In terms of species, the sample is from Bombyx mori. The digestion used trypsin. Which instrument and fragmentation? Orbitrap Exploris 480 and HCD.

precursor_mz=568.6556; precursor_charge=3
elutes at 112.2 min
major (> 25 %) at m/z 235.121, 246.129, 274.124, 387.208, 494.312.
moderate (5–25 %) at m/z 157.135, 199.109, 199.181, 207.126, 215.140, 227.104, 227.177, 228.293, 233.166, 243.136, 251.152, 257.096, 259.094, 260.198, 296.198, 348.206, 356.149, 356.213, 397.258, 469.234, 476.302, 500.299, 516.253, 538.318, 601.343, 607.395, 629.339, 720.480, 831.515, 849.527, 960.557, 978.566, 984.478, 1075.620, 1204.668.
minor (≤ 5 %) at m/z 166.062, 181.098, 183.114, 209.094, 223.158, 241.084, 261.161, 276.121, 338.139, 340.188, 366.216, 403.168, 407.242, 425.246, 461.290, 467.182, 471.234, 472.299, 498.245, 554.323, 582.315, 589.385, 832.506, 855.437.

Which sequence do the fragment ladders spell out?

Precursor m/z = 568.6556, charge = 3+, neutral mass = 1702.945 Da.

y fragments, read from the C-terminus, starting with one water and one proton (19.018):
y2 260.198: +241.180 = a gap (could be K + L/I, in either order)
y3 397.258: +137.060 = H
y4 494.312: +97.054 = P
y5 607.395: +113.083 = L/I
y6 720.480: +113.085 = L/I
y7 849.527: +129.047 = E
y8 978.566: +129.039 = E
y9 1075.620: +97.054 = P
y10 1204.668: +129.048 = E
Subtracting the last y ion from MH+: 499.28 = residues not identified by this step

b series (read from the N-terminus; start 1.007, a proton):
b2 274.124: +273.117 = a gap (could be C(+57.02) + L/I, or S + W, in either order)
b3 387.208: +113.084 = L/I
b4 500.299: +113.091 = L/I
b5 629.339: +129.040 = E
b7 855.437: +226.098 = a gap (could be E + P, in either order)
b8 984.478: +129.041 = E

So far the sequence reads {273.117}LLEPEELLPH{241.180}, with masses in place of the unread parts. I and L are not distinguished.

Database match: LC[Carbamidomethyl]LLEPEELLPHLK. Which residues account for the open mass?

273.117 Da is LC[Carbamidomethyl], whose residues add up to 273.115.
241.180 Da is LK, whose residues add up to 241.179.
The peptide's calculated mass is 1702.933 Da.

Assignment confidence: 0.99
Peak identities: {"199.109": "internal EP-CO", "199.181": "internal LL-CO", "207.126": "internal PH-CO", "209.094": "internal EP-H2O", "215.140": "internal LE-CO", "223.158": "internal HL-CO", "227.104": "internal EP", "227.177": "internal LL", "235.121": "internal PH", "241.084": "internal EE-H2O", "243.136": "internal LE", "246.129": "a2+", "251.152": "internal HL", "259.094": "internal EE", "260.198": "y2+", "274.124": "b2+", "338.139": "internal EPE-H2O", "340.188": "internal LEP", "348.206": "internal LPH", "356.149": "internal EPE", "387.208": "b3+", "397.258": "y3+", "461.290": "internal LLPH", "469.234": "internal LEPE", "472.299": "a4+", "476.302": "y4-H2O+", "494.312": "y4+", "500.299": "b4+", "516.253": "internal C[Carbamidomethyl]LLE", "538.318": "y9++", "582.315": "internal PEELL", "601.343": "a5+", "607.395": "y5+", "629.339": "b5+", "720.480": "y6+", "831.515": "y7-H2O+", "832.506": "y7-NH3+", "849.527": "y7+", "855.437": "b7+", "960.557": "y8-H2O+", "978.566": "y8+", "984.478": "b8+", "1075.620": "y9+", "1204.668": "y10+"}